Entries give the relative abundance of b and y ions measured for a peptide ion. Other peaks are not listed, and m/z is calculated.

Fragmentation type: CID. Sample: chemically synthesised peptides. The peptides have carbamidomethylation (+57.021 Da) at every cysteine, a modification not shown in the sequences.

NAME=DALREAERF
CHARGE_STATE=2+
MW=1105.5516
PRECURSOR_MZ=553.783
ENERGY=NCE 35
#;mass/charge;RelativeIntensity %;label
1;166.086;0.9;y1
2;187.071;1.1;b2
3;293.153;0.1;b5^2
4;300.155;0.8;b3
5;322.187;9.1;y2
6;326.158;0.1;y5^2
7;393.193;0.6;b7^2
8;404.209;4.0;y6^2
9;451.230;2.0;y3
10;456.257;3.2;b4
11;460.751;1.9;y7^2
12;471.244;13.2;b8^2
13;496.270;100.0;y8^2
14;522.267;10.1;y4
15;585.299;3.6;b5
16;651.310;7.6;y5
17;656.336;3.4;b6
18;785.379;14.1;b7
19;807.411;0.2;y6
20;920.495;0.1;y7
21;941.480;0.5;b8
$$$$

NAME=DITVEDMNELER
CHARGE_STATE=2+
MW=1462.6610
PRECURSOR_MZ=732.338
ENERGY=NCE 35
#;mass/charge;RelativeIntensity %;label
1;229.118;3.6;b2
2;304.162;10.0;y2
3;330.166;15.1;b3
4;396.189;0.8;y6^2
5;417.246;18.0;y3
6;429.234;10.1;b4
7;518.224;4.8;y8^2
8;546.288;12.2;y4
9;558.277;17.5;b5
10;618.282;51.4;y10^2
11;660.331;28.9;y5
12;673.304;9.2;b6
13;791.372;16.3;y6
14;804.344;9.5;b7
15;906.399;45.5;y7
16;918.387;7.8;b8
17;1035.441;100.0;y8
18;1047.430;10.0;b9
19;1134.510;27.1;y9
20;1160.514;8.6;b10
21;1235.557;18.7;y10
22;1289.557;13.0;b11
23;1348.641;0.1;y11
$$$$

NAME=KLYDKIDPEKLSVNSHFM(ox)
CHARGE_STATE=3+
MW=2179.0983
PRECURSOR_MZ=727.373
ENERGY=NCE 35
#;mass/charge;RelativeIntensity %;label
1;203.128;0.1;b3^2
2;242.186;0.9;b2
3;269.110;0.8;y4^2
4;313.122;4.7;y2
5;326.131;1.0;y5^2
6;381.231;0.7;b6^2
7;405.250;1.8;b3
8;419.182;0.2;y7^2
9;450.181;4.2;y3
10;487.271;0.9;b8^2
11;520.277;7.1;b4
12;537.213;4.9;y4
13;539.771;6.6;y9^2
14;551.793;4.3;b9^2
15;604.292;3.1;y10^2
16;615.840;17.1;b10^2
17;648.372;5.6;b5
18;651.255;10.1;y5
19;652.819;100.0;y11^2
20;672.382;26.4;b11^2
21;710.332;21.0;y12^2
22;715.898;11.6;b12^2
23;750.324;4.7;y6
24;761.456;3.7;b6
25;765.432;4.8;b13^2
26;766.874;6.2;y13^2
27;822.454;4.9;b14^2
28;830.922;5.9;y14^2
29;837.356;17.1;y7
30;865.970;4.1;b15^2
31;876.483;51.4;b7
32;888.435;6.3;y15^2
33;934.499;13.9;b16^2
34;950.440;17.2;y8
35;969.967;10.8;y16^2
36;973.535;2.2;b8
37;1008.033;13.7;b17^2
38;1026.509;16.1;y17^2
39;1078.535;2.8;y9
40;1102.578;6.6;b9
41;1207.578;0.1;y10
42;1230.673;0.2;b10
43;1304.630;2.0;y11
44;1343.757;0.3;b11
45;1419.657;0.3;y12
46;1532.741;0.1;y13
$$$$

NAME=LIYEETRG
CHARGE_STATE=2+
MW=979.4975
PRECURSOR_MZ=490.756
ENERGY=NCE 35
#;mass/charge;RelativeIntensity %;label
1;227.175;27.9;b2
2;232.140;1.2;y2
3;296.140;0.1;y5^2
4;333.188;5.0;y3
5;377.672;22.0;y6^2
6;390.239;5.2;b3
7;434.214;1.9;y7^2
8;453.240;13.6;b7^2
9;462.231;9.9;y4
10;519.281;3.9;b4
11;591.273;14.3;y5
12;648.324;2.3;b5
13;749.372;0.9;b6
14;754.337;100.0;y6
15;867.421;1.5;y7
16;905.473;0.1;b7
$$$$

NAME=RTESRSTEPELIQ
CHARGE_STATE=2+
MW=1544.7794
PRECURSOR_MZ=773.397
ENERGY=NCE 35
#;mass/charge;RelativeIntensity %;label
1;258.156;2.6;b2
2;260.160;2.6;y2
3;359.186;6.1;b6^2
4;373.245;1.5;y3
5;387.199;23.9;b3
6;409.709;2.7;b7^2
7;474.231;32.6;b4
8;502.287;0.2;y4
9;522.757;4.7;b9^2
10;580.301;0.7;y10^2
11;587.278;72.2;b10^2
12;599.340;29.8;y5
13;630.332;22.7;b5
14;643.820;69.6;b11^2
15;695.346;0.3;y12^2
16;700.362;100.0;b12^2
17;717.364;1.1;b6
18;728.383;2.7;y6
19;818.411;3.1;b7
20;829.430;0.6;y7
21;916.462;1.4;y8
22;947.454;27.6;b8
23;1044.507;0.3;b9
24;1072.563;2.2;y9
25;1159.595;40.7;y10
26;1173.549;1.0;b10
27;1286.634;0.9;b11
28;1288.638;3.1;y11
29;1389.686;8.6;y12
30;1399.718;1.2;b12
$$$$